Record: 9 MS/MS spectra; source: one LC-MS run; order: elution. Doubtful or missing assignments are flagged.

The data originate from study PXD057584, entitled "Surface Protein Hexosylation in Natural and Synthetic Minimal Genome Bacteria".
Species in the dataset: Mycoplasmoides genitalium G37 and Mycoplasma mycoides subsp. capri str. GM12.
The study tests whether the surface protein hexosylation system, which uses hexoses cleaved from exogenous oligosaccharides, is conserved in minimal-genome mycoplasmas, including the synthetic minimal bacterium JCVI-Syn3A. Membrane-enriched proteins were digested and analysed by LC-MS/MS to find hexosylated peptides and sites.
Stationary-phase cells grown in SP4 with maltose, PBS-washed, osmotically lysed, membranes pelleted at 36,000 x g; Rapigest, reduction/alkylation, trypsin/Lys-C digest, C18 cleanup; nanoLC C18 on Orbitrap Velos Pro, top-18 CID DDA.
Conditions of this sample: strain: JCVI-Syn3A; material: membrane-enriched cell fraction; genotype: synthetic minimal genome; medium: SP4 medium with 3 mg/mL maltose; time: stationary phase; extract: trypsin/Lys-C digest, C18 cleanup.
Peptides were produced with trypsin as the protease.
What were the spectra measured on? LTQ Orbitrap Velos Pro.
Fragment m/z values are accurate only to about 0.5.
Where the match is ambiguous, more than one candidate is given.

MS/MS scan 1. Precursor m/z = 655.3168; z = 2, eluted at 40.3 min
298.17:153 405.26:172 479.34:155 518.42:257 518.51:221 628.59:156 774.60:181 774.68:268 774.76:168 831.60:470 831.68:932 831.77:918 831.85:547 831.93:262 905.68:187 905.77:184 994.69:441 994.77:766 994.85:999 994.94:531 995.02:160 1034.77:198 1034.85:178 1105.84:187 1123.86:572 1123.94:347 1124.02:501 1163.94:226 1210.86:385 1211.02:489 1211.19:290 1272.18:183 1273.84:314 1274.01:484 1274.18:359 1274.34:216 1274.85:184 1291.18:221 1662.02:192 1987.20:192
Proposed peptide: VSEYGQQLQ[+0.9840]EK, probability 98%
Annotation: y3+ at 405.26, b4+ at 479.34, y4+ or b5-H2O+ at 518.42, y5-H2O+ at 628.59, y6+ at 774.68, y7+ at 831.68, b8+ at 905.68, y8+ at 994.85, b9+ at 1034.77, y9-H2O+ at 1105.84, y9+ at 1123.86, b10+ at 1163.94, y10+ at 1211.02

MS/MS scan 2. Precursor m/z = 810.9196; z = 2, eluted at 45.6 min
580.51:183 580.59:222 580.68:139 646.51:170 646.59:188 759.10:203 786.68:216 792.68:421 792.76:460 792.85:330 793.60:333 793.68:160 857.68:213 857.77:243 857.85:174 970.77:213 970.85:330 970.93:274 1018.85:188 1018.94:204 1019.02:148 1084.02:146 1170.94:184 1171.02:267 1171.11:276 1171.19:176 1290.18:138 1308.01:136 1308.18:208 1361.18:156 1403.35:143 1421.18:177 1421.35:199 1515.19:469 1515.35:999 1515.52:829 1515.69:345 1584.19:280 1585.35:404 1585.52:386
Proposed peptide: AELHSILAGQHDTTK, probability 80%; something unlisted, probability 20%
Annotation: y7+ at 786.68, y8+ at 857.77, y9+ at 970.85, y10+ at 1084.02, y11+ at 1171.02, y12+ at 1308.01, y13+ at 1421.18

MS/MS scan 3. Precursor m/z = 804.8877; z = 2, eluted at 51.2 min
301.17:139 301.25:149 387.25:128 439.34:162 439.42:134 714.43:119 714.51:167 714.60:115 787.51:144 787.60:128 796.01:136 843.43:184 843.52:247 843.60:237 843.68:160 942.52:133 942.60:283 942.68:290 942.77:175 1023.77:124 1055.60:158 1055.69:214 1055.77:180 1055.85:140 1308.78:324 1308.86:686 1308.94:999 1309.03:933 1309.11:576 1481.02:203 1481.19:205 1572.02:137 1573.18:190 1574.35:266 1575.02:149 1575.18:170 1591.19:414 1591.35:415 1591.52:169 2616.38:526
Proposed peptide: KGN[+0.9840]GPVLVEC[+57.0215]DTYR, probability 90%
Annotation: b3+ at 301.25, y3+ at 439.34, y5+ at 714.51, precursor-H2O++ at 796.01, y6+ at 843.52, y7+ at 942.68, y8+ or b10+ at 1055.60, y11+ at 1308.94, y13+ at 1481.02

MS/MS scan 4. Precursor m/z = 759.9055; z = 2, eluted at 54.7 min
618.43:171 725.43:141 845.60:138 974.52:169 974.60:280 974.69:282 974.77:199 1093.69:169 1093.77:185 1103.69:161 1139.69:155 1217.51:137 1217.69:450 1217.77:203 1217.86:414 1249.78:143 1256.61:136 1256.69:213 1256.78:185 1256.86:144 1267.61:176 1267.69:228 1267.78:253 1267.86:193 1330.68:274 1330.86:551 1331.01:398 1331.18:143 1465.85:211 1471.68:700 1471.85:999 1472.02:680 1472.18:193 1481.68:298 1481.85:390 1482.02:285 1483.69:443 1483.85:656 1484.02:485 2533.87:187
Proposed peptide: STLNEENIKETLK, probability 90%
Annotation: y5+ at 618.43, y7+ at 845.60, y8+ at 974.69, y9+ at 1103.69, y10+ at 1217.69, y11+ at 1330.86

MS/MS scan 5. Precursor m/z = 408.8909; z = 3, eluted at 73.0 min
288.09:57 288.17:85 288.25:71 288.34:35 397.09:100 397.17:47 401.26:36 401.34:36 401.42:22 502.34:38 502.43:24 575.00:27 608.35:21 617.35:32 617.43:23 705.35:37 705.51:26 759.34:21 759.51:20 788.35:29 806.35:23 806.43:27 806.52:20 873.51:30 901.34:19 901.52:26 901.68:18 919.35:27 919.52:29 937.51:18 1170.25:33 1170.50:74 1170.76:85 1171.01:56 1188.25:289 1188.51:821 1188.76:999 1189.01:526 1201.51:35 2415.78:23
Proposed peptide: EDHLIDTILR, probability 85%; something unlisted, probability 15%
Annotation: y2+ at 288.17, y3+ at 401.26, y4+ at 502.34, b5+ at 608.35, y5+ at 617.35, b6-H2O+ at 705.35, b7-H2O+ at 806.43, b8-H2O+ at 919.52, b8+ at 937.51

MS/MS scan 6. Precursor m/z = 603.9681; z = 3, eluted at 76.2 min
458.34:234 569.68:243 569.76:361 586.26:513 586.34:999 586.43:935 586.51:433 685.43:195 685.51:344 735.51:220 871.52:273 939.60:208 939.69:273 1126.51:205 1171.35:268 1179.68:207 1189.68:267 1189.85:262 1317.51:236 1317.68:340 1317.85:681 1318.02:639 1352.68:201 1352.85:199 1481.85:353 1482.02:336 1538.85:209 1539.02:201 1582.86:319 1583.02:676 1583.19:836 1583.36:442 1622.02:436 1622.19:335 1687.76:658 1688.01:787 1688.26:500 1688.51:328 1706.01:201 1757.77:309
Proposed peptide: STDLHSLGQWVQEGPR, probability 70%; something unlisted, probability 30%
Annotation: y4+ at 458.34, y5+ at 586.34, y6+ at 685.51, y7+ at 871.52, b9+ at 939.69, b12+ at 1352.68, b13+ at 1481.85, b14+ at 1538.85, y14+ at 1622.02, y15-NH3+ at 1706.01

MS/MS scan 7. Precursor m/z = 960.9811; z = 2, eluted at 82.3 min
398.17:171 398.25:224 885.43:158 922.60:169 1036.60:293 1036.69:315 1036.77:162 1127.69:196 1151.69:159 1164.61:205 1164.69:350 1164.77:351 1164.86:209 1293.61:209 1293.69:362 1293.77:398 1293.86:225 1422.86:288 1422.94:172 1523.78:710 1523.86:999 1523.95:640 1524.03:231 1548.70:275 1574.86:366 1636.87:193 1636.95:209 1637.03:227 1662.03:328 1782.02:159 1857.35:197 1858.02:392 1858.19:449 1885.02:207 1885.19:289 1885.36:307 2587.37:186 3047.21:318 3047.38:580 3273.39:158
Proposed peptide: [+57.0215]-NLITEEQNQEYELLK, probability 70%; something unlisted, probability 30%
Annotation: b3+ at 398.25, b7+ at 885.43, y7+ at 922.60, y8+ at 1036.69, b9+ at 1127.69, y9+ at 1164.77, y10+ at 1293.77, y11+ at 1422.86, y12+ at 1523.86, b12+ at 1548.70, y13+ at 1637.03, b13+ at 1662.03

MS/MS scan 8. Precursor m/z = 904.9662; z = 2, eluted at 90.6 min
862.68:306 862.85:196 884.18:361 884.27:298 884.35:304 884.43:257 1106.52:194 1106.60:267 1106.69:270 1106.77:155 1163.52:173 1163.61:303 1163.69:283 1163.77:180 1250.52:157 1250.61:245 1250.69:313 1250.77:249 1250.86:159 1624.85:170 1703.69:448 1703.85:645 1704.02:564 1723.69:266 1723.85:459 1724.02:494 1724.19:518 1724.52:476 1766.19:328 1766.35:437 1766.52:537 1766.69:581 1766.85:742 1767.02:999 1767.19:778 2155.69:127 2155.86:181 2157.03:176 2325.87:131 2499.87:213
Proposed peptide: IAMNESGPISFATTLTR, probability 70%; something unlisted, probability 30%
Annotation: y10+ at 1106.69, y11+ at 1163.61, y12+ at 1250.69, y15+ at 1624.85

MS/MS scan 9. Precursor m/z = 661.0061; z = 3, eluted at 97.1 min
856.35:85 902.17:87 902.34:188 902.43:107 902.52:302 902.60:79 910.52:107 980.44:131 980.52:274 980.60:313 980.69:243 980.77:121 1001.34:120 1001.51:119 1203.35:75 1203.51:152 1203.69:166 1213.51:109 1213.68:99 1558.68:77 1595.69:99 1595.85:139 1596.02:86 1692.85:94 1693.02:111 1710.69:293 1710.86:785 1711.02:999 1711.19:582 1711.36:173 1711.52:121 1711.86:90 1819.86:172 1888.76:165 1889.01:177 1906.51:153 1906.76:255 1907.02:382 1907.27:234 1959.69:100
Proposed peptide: no peptide assigned